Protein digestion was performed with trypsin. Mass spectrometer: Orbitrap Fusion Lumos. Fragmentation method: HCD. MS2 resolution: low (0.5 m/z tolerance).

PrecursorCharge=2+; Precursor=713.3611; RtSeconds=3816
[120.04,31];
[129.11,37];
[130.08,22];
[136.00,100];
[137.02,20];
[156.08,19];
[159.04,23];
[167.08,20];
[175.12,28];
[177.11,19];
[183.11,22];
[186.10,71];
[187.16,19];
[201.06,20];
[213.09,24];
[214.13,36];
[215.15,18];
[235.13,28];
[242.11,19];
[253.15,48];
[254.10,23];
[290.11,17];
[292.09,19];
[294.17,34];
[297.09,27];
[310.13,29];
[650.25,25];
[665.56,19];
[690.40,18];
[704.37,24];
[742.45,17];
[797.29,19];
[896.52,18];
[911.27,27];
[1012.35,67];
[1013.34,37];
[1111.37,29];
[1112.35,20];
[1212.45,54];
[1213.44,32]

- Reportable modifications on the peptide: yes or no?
  No, none to report.

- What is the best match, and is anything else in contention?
  1. NVTVTNFTTSWR [99%]

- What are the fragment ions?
  - Imm-F, 120.04
- Imm-W, 159.04
- y1+, 175.12
- a2+, 186.10
- b2+, 214.13
- b3-H2O+, 297.09
- y5+, 650.25
- prec-H2O++, 704.37
- y6+, 797.29
- y7+, 911.27
- y8+, 1012.35
- y8+ 13C, 1013.34
- y9+, 1111.37
- y9+ 13C, 1112.35
- y10+, 1212.45
- y10+ 13C, 1213.44